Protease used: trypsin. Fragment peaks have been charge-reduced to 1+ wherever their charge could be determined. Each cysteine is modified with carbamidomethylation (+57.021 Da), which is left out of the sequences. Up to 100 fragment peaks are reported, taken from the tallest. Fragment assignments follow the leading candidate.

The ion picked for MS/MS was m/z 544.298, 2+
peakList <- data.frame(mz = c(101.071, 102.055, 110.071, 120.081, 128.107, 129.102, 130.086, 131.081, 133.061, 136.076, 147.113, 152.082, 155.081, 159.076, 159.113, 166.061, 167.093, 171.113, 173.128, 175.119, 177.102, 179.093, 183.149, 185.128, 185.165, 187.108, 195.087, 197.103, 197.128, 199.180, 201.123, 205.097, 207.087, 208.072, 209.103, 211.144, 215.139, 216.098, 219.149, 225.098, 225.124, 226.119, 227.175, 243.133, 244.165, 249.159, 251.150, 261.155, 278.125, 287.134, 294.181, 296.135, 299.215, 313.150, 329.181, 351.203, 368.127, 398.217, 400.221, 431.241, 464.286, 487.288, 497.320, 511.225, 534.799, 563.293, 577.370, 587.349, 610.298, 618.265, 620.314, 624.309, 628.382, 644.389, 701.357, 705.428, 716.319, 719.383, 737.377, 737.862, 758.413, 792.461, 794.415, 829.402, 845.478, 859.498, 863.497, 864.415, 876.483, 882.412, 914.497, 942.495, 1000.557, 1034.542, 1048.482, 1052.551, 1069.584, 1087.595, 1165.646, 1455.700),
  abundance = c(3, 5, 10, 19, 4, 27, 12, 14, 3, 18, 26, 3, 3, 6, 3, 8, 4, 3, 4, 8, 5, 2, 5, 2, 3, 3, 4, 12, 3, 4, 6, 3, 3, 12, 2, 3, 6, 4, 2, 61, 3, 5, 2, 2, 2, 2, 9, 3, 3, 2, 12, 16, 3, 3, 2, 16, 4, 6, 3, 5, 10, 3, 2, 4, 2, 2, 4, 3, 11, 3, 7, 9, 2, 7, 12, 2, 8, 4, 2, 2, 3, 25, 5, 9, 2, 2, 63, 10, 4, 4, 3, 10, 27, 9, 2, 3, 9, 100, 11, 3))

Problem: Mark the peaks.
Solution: 147.113 = y1; 294.181 = y2; 351.203 = y3; 464.286 = y4; 577.370 = y5; 705.428 = y6; 792.461 = y7; 863.497 = y8; 1000.557 = y9; 225.098 = b2; 296.135 = b3; 511.225 = b5; 624.309 = b6; 794.415 = b8; 129.102 = y1-H2O; 130.086 = y1-NH3; 207.087 = b2-H2O; 278.125 = b3-H2O; 719.383 = b7-H2O; 197.103 = a2; 1087.595 = precursor; 131.081 = int(AS-CO); 159.076 = int(AS); 171.113 = int(LG); 177.102 = int(GF-CO); 199.180 = int(IL-CO); 205.097 = int(GF); 209.103 = int(HA); 216.098 = int(SQ); 227.175 = int(IL); 287.134 = int(ASQ); 329.181 = int(SQI); 400.221 = int(ASQI); 101.071 = imm Q; 110.071 = imm H; 120.081 = imm F

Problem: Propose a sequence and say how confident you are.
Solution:
#1 SHASQILGFK - near certain

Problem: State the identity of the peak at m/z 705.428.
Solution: The annotation at m/z 705.428 is y6, which stands for the last 6 residues (QILGFK), charge 1+.

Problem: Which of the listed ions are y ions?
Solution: y1, y2, y3, y4, y5, y6, y7, y8 and y9.

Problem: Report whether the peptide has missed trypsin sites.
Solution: It has none.

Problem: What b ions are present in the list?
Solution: b2, b3, b5, b6 and b8.